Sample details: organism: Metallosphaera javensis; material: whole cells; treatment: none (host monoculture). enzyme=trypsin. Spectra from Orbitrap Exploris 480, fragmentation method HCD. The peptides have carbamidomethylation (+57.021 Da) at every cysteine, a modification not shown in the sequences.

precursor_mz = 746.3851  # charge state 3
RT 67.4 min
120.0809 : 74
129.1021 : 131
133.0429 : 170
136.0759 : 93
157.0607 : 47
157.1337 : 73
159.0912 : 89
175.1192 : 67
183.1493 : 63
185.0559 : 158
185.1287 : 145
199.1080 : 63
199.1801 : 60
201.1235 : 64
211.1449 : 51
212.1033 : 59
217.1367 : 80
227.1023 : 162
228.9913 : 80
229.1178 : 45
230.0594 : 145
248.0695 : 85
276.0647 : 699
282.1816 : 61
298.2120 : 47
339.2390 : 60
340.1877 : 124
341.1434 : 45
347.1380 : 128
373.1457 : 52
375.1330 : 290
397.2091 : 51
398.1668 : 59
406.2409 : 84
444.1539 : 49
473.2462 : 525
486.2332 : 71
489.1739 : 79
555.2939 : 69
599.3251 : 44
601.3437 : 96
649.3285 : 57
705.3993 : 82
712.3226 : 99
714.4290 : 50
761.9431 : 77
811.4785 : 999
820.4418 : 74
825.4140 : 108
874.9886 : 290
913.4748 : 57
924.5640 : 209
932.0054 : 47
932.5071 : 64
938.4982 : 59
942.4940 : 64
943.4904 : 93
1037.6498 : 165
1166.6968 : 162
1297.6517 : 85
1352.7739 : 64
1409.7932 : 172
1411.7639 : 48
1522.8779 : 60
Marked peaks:
y1 +R 175.1192
y5 473.2462
y6 +K 601.3437
y7 +I 714.4290
y8 +P 811.4785
y8++ 406.2409
y9 +L 924.5640
y10 +L 1037.6498
y11 +E 1166.6968
y12 +W 1352.7739
y13 +G 1409.7932
y13++ 705.3993
y14 +L 1522.8779
y14++ 761.9431
y16++ +PE 874.9886
y17++ +N 932.0054
b2 +CD 276.0647
b3 +V 375.1330
b4 +N 489.1739
a1 133.0429
a2 248.0695
a3 347.1380
int LP-CO 183.1493
int PE-CO 199.1080
int LP 211.1449
int NP 212.1033
int PE 227.1023
int PIK 339.2390
int PEL 340.1877
int NPE 341.1434
int PELG 397.2091
int ELGW 486.2332
immonium W 159.0912
y17++ iso1 932.5071
Best match: CDVNPELGWELLPIKPGSGR
Match probability: 99%
Molecular formula: C99H157N27O30S
Error: +1.1 ppm
Share of listed intensity explained: 70%
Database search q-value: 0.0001
Neutral mass: 2236.133 Da